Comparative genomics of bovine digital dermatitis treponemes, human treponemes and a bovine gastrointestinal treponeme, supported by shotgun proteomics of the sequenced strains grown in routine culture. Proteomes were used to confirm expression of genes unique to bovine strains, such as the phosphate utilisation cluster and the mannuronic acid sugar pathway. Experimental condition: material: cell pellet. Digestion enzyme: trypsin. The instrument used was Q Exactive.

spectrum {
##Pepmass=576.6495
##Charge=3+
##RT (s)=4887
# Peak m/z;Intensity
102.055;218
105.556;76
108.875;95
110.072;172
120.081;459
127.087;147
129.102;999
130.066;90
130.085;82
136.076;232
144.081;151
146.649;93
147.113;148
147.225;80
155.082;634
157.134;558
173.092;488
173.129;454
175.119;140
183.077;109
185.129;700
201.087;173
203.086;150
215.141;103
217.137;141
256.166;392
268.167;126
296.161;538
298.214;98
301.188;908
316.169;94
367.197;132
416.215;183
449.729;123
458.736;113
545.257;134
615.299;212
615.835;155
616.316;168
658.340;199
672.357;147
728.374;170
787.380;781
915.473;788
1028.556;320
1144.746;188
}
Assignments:
- y1+ +K, 147.113
- y3+ +GP, 301.188
- y4+ +D, 416.215
- y5+ +E, 545.257
- y6+ +L, 658.340
- y7+ +E, 787.380
- y8+ +K, 915.473
- y9+ +I, 1028.556
- y11++ +AM, 615.835
- y12++ +I, 672.357
- b2+ +EA, 201.087
- y1-H2O+, 129.102
- y1-NH3+, 130.085
- y8-NH3++, 449.729
- b2-H2O+, 183.077
- b3-H2O+, 296.161
- b4-H2O+, 367.197
- a1+, 102.055
- a2+, 173.092
- int(GP-CO), 127.087
- int(GP), 155.082
- int(AL-CO), 157.134
- int(AL), 185.129
- int(AM), 203.086
- int(ALA), 256.166
- int(LAI), 298.214
- int(IAM), 316.169
Putative peptide: EALAIAMIKELEDGPK, 0.99
Elemental formula: C76H130N18O25S; Theoretical neutral mass: 1726.9175 Da; Share of listed intensity explained: 74%; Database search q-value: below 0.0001; Precursor neutral mass: 1726.927 Da; Order not fixed by the main ion series: E1-A2, L3-A4, A6-M7, G14-P15